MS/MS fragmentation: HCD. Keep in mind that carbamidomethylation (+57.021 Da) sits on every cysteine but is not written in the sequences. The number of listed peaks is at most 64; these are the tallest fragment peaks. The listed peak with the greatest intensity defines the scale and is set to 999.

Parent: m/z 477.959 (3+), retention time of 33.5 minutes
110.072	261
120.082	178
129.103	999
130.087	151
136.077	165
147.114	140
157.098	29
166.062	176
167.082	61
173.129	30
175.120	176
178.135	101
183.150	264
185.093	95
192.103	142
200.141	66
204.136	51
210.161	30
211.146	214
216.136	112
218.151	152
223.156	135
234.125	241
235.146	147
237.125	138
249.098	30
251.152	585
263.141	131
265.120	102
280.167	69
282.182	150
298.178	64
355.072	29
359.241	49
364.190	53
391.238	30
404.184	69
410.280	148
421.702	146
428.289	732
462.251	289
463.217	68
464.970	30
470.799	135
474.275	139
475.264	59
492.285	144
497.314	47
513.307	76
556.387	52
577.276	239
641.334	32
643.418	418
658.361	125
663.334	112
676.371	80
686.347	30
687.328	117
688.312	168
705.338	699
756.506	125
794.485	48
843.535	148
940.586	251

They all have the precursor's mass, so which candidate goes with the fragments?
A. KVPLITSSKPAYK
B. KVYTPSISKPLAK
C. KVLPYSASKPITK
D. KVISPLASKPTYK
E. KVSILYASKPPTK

Choice B, KVYTPSISKPLAK. Counting the matched b and y ions gives 1 for A, 12 for B, 1 for C, 2 for D and 2 for E.

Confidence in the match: confident, 99%
Annotation: 129.103 = y1-H2O | 428.289 = y4 | 643.418 = y6 | 940.586 = y9 | 211.146 = b2-NH3 | 136.077 = Imm-Y | 218.151 = y2 | 130.087 = y1-NH3 | 282.182 = internal-PLA | 410.280 = y4-H2O | 843.535 = y8 | 492.285 = b4 | 147.114 = y1 | 474.275 = b4-H2O | 470.799 = y9^2 | 658.361 = b6-H2O | 756.506 = y7 | 676.371 = b6 | 513.307 = internal-PSISK | 280.167 = internal-PSI-H2O | 200.141 = y2-H2O | 298.178 = internal-PSI | 364.190 = internal-VYT | 556.387 = y5 | 391.238 = b3 | 210.161 = b2-H2O